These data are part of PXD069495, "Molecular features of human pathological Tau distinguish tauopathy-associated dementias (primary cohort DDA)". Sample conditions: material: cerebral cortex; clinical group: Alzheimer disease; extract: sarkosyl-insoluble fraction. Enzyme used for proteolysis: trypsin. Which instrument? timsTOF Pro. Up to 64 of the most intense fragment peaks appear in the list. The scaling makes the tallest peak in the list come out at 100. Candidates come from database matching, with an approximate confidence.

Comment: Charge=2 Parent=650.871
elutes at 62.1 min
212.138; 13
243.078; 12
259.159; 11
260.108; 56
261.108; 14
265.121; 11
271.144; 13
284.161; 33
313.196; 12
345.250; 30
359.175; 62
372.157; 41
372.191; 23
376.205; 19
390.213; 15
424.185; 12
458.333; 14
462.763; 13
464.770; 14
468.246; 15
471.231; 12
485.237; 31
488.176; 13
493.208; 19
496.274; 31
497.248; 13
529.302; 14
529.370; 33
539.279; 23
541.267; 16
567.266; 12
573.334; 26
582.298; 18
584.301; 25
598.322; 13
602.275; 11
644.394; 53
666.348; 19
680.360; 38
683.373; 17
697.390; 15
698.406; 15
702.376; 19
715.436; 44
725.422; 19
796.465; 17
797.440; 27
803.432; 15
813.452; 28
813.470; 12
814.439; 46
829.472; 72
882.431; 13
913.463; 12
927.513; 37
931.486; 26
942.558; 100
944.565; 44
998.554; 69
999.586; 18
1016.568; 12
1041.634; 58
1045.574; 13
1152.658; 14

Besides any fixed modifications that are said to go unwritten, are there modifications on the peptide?
Modifications to report: none.

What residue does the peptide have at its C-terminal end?
Lysine [K].

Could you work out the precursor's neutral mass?
It comes to 1299.727 Da, via (m/z − 1.00728) × 2.

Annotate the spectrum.
m/z 345.250: y3 +VVK
m/z 458.333: y4 +I
m/z 529.370: y5 +A
m/z 644.394: y6 +D
m/z 715.436: y7 +A
m/z 829.472: y8 +N
m/z 942.558: y9 +L
m/z 1041.634: y10 +V
m/z 260.108: b2 +MQ
m/z 359.175: b3 +V
m/z 698.406: y7-17
m/z 1152.658: y11-17
m/z 243.078: b2-17

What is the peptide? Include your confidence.
MQVLNADAIVVK
Conf.: 0.99

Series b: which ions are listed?
b2 and b3.

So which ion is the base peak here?
m/z 942.558 is identified as y9, representing the last 9 residues (LNADAIVVK), charge 1+.

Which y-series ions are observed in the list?
y3, y4, y5, y6, y7, y8, y9 and y10.